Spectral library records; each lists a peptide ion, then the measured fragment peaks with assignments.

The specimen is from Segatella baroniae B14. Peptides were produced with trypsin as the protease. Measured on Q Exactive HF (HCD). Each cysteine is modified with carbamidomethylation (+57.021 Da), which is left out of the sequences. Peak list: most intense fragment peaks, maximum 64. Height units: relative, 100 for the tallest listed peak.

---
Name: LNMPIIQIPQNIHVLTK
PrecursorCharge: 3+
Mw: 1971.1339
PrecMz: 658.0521
mass_to_charge: [136.0757, 147.1129, 183.1132, 183.1495, 197.1282, 199.1801, 200.1396, 211.1084, 211.1441, 214.1548, 225.1238, 226.1186, 228.1345, 242.1500, 248.1610, 266.1499, 324.2284, 340.1593, 342.1482, 342.1870, 355.2339, 359.1758, 361.2448, 424.2951, 434.2784, 439.2011, 446.2765, 452.2875, 453.3018, 460.3147, 525.3093, 537.3771, 538.6629, 552.2838, 559.3562, 565.3714, 569.3148, 581.8530, 583.3292, 590.3051, 597.3730, 637.3717, 661.3768, 672.4520, 689.3742, 696.4101, 702.4276, 710.4604, 743.4775, 802.4582, 807.4890, 824.5026, 885.5004, 903.5034, 904.5190, 952.5611, 1031.6033, 1032.5999, 1043.6022, 1049.6112, 1162.6963, 1273.7334, 1290.7523, 1403.8427]
rel: [3, 3, 13, 23, 3, 3, 8, 15, 23, 5, 2, 4, 59, 19, 4, 5, 11, 3, 3, 7, 10, 3, 6, 3, 2, 4, 2, 32, 5, 4, 19, 3, 4, 3, 4, 16, 3, 4, 3, 9, 11, 3, 3, 3, 15, 3, 3, 3, 4, 12, 7, 7, 3, 5, 3, 4, 4, 5, 2, 100, 17, 6, 7, 6]
assignment: [null, "y1", null, "PI-CO internal", null, null, "a2", "b2-NH3", "PI internal", "IQ-CO internal", null, "PQ internal", "b2", "IQ internal", "y2", null, "PII internal", "PQN internal", "b3-NH3", "MPI internal", "IIQ internal", "b3", "y3", null, null, "b4-NH3", null, "PIIQ internal", null, "y4", "y9(2+)", null, "y14(3+)", "b5-NH3", null, "PIIQI internal", "b5", "y10(2+)", null, "PQNIH internal", "y5", "y11-NH3(2+)", null, null, "PQNIHV internal", null, "y12(2+)", "y6", null, null, "y14(2+)", "y7", null, null, "b16-H2O(2+)", "y8", "y9-H2O", "y9-H2O 13C", null, "y9", "y10", "y11-NH3", "y11", "y12"]
Match confidence: 0.99

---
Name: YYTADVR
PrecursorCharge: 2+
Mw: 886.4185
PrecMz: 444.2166
mass_to_charge: [62.3649, 70.0658, 72.0814, 74.0607, 84.0449, 84.0814, 86.0970, 89.0715, 91.0543, 101.0714, 119.0494, 129.1024, 130.0864, 136.0757, 143.1180, 147.0440, 147.1129, 158.0924, 171.1128, 175.1190, 183.0765, 196.1442, 200.1031, 214.1550, 248.1602, 254.1174, 257.1608, 265.1181, 274.1873, 288.1188, 299.1389, 327.1329, 353.6790, 359.0287, 362.2034, 367.6765, 372.1858, 389.2151, 433.2406, 459.2571, 460.2519, 546.3265, 561.2993, 570.8207, 571.3044, 615.3472, 706.3525, 724.3618, 789.4080]
rel: [1, 2, 24, 2, 2, 4, 5, 1, 2, 2, 2, 8, 2, 100, 6, 1, 3, 1, 3, 7, 1, 1, 5, 1, 2, 1, 2, 1, 50, 2, 33, 3, 2, 2, 1, 1, 1, 2, 3, 1, 5, 1, 29, 2, 2, 1, 3, 5, 1]
assignment: [null, null, "imm(V)", "imm(T)", null, null, null, null, null, null, null, null, null, "imm(Y)", null, null, null, "y1-NH3", null, "y1", null, null, null, null, null, null, "y2-NH3", "YT internal", "y2", "TAD internal", "a2", "b2", "y6-H2O(2+)", null, null, null, "y3-NH3", "y3", null, null, "y4", null, "y5", null, null, null, "y6-H2O", "y6", null]
Match confidence: 0.99

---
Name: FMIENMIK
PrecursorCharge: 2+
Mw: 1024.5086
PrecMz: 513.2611
mass_to_charge: [72.0813, 83.0425, 84.0811, 86.0968, 87.0556, 91.0543, 103.0544, 104.0529, 120.0807, 129.1021, 130.0861, 136.0754, 141.1022, 147.1125, 158.0960, 169.0970, 172.1149, 183.1488, 200.1391, 203.1174, 206.0987, 211.1434, 215.1384, 217.1363, 218.0954, 231.1128, 242.1869, 243.1334, 244.0921, 245.1310, 246.0901, 251.1206, 260.1962, 262.0895, 279.1154, 357.1232, 357.1750, 359.1741, 375.1311, 391.2365, 400.2631, 403.1268, 412.2180, 443.1917, 457.7566, 460.2218, 471.1876, 488.2134, 505.2790, 543.2574, 547.2448, 556.2772, 573.3078, 601.3020, 616.3111, 617.3008, 619.2555, 634.3218, 646.3174, 730.3821, 746.4199, 747.4055, 817.4550, 878.4451]
rel: [3, 2, 5, 23, 1, 1, 2, 8, 80, 6, 5, 2, 1, 10, 7, 1, 1, 2, 4, 100, 1, 2, 2, 6, 2, 2, 1, 4, 5, 2, 5, 68, 8, 3, 15, 2, 21, 3, 9, 5, 2, 1, 7, 1, 2, 5, 2, 13, 11, 2, 3, 2, 1, 2, 3, 2, 3, 18, 1, 1, 1, 42, 1, 10]
assignment: [null, null, "imm(K-NH3)", "imm(L/I)", "imm(N)", null, null, "imm(M)", "imm(F)", "y1-H2O", "y1-NH3", null, null, "y1", null, null, null, null, null, null, null, null, "IE-CO internal", "MI-CO internal", "NM-CO internal", null, "y2-H2O", "IE internal", "EN internal", "MI internal", "NM internal", "a2", "y2", null, "b2", "ENM-H2O internal", "IEN internal", "NMI internal", "ENM internal", "y3", null, null, null, null, null, null, null, "MIEN internal", "y4", null, null, null, null, null, "y5-H2O", "y5-NH3", null, "y5", null, "y6-NH3", null, "y6", null, "y7"]
Match confidence: 0.99

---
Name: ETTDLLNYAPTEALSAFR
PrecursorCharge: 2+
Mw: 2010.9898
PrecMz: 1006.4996
mass_to_charge: [155.0817, 175.1191, 201.1239, 213.0867, 217.0820, 229.1180, 231.0973, 245.1291, 268.1653, 278.1131, 296.1249, 301.1388, 314.1360, 318.1300, 330.1652, 344.1943, 372.1748, 383.1560, 385.1878, 411.1502, 415.2343, 429.1609, 431.2140, 433.2433, 447.1734, 475.2345, 480.2591, 484.2548, 485.2583, 514.2507, 515.2378, 524.2347, 532.2554, 542.2453, 555.2899, 556.2955, 560.2561, 568.2984, 574.3075, 593.3374, 637.3188, 655.3282, 664.3774, 673.3439, 770.3527, 777.4406, 787.3785, 894.4614, 932.4356, 950.4528, 973.5136, 974.4982, 991.5197, 1062.5564, 1225.6208, 1322.6345, 1339.6648, 1340.6588, 1356.6594, 1435.7029, 1452.7476, 1453.7419, 1565.8158, 1566.8137]
rel: [4, 3, 4, 4, 4, 4, 3, 4, 7, 4, 3, 3, 4, 3, 6, 4, 6, 2, 4, 7, 4, 18, 3, 16, 10, 3, 6, 4, 6, 4, 5, 4, 4, 13, 4, 6, 9, 3, 3, 3, 3, 4, 8, 4, 3, 3, 2, 3, 4, 3, 3, 3, 100, 67, 40, 5, 42, 48, 3, 3, 18, 25, 3, 4]
assignment: [null, "y1", "LS internal", "b2-H2O", "TD internal", "DL internal", "b2", null, null, "NY internal", null, null, "b3-H2O", "TTD internal", "TDL internal", null, null, null, null, null, null, "b4-H2O", "TTDL internal", null, "b4", null, "y4", null, null, null, null, null, null, "b5-H2O", null, null, "b5", null, null, "y5", null, "b6-H2O", "y6", "b6", "b7-NH3", null, "b7", "y8", "b8-H2O", "b8", "y9-H2O", "y9-NH3", "y9", "y10", "y11", "y12-NH3", "y12", "y12 13C", null, null, "y13", "y13 13C", null, null]
Match confidence: 0.99